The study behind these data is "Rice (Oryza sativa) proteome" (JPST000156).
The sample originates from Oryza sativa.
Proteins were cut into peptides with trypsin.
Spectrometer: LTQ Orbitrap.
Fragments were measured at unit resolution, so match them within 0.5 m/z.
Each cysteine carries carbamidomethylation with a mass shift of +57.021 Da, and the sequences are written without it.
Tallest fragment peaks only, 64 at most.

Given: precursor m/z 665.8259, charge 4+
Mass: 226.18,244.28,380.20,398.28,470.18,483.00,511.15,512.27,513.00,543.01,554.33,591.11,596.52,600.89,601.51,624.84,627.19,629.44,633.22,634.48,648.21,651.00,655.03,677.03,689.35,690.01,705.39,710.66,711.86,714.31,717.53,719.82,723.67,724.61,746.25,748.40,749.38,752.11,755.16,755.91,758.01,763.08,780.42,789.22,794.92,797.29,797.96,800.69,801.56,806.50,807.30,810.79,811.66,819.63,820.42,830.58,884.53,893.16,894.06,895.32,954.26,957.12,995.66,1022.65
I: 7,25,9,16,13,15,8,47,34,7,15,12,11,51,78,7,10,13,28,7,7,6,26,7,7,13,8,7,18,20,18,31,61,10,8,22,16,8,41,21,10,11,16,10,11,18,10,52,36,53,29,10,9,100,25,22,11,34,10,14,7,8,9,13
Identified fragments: 244.28 is y2 | 470.18 is y4 | 633.22 is y5 | 748.40 is y6 | 512.27 is y8^2 | 655.03 is y11^2 | 723.67 is y12^2 | 830.58 is y14^2 | 554.33 is y14^3 | 895.32 is y15^2 | 995.66 is y17^2 | 717.53 is y18^3 | 398.28 is b3 | 511.15 is b4 | 705.39 is b12^2 | 819.63 is b14^2 | 893.16 is b15^2 | 957.12 is b16^2 | 806.50 is b20^3 | 226.18 is y2-18 | 755.16 is b13^2 or y19^3
Sequence: FLHICSNETIHGVEFKDYPEPK
Probability: 0.99
Alternatives: -
Elemental formula: C121H178N30O36S | Bonds covered: 14 of 21 | Taxon: Oryza sativa | Measured neutral mass: 2659.274 Da